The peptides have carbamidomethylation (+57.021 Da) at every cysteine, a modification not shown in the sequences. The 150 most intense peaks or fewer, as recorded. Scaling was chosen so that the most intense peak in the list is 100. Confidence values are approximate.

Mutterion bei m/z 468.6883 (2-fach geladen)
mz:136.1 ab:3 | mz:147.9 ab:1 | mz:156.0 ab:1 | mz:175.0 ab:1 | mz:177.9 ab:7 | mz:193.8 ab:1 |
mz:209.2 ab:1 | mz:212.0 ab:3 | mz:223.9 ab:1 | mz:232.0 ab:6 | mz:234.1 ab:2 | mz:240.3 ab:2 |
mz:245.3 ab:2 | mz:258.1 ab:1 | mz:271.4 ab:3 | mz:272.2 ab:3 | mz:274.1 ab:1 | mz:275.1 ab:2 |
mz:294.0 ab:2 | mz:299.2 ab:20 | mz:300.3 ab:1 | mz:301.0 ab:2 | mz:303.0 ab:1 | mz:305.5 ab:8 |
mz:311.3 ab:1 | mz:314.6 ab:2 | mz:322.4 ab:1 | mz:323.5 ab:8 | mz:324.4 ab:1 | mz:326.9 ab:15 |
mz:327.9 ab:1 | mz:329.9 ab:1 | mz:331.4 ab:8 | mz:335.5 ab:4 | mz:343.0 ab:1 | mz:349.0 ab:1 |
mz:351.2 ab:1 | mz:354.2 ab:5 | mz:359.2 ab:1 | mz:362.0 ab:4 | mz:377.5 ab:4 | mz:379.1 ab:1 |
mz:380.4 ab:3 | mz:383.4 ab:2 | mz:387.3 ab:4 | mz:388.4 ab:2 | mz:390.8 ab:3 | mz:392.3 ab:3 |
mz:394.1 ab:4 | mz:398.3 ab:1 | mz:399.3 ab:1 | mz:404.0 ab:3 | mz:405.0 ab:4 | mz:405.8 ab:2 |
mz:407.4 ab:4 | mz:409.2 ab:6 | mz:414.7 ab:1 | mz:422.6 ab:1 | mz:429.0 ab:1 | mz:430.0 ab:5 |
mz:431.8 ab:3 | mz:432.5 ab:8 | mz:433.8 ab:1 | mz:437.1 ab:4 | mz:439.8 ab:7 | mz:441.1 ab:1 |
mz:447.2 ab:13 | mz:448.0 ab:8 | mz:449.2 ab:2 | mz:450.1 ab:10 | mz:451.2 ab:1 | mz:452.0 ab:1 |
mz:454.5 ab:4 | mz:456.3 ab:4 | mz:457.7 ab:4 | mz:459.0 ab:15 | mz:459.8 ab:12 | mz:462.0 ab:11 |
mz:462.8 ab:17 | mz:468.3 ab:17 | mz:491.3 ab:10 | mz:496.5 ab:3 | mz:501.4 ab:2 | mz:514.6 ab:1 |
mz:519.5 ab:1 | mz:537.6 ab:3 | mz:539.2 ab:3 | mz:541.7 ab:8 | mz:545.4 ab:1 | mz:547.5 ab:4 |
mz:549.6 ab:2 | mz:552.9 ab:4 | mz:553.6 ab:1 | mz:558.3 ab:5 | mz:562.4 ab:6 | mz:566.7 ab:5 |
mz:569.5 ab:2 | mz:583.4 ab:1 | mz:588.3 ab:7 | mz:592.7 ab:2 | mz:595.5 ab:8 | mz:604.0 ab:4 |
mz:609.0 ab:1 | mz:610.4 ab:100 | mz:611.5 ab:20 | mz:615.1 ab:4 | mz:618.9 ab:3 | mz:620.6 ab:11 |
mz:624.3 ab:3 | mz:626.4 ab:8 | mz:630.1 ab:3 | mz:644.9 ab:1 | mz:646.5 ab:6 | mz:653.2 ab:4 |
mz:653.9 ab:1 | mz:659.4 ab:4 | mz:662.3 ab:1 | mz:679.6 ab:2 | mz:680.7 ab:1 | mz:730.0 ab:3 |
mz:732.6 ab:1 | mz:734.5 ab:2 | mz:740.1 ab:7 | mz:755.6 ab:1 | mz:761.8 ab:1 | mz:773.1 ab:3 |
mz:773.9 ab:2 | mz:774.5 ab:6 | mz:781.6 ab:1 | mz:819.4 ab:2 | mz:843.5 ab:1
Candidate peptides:
- YYAM[Oxidation]GCR: fairly confident
Modifications: oxidation on M4
Chemical formula: C39H57N11O12S2
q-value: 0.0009
Species: Trypanosoma brucei
Precursor neutral mass: 935.362 Da
Residues whose order the peaks leave open: G5-R7
Peaks accounted for: 299.2: a2, 305.5: y5^2, 326.9: b2, 392.3: y3, 459.8: prec-H2O^2, 539.2: y4, 610.4: y5, 611.5: y5 M+1

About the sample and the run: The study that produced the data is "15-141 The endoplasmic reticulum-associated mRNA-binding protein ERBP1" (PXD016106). Species sampled: Trypanosoma brucei. Recorded for this sample: material: bloodstream-form cells, affinity-purified protein complexes; extract: tandem affinity purification eluate. Proteins were subjected to digestion with trypsin. The fragmentation method was CID, and the measurements were made on LTQ Orbitrap. Expect fragment mass errors of up to 0.5 m/z.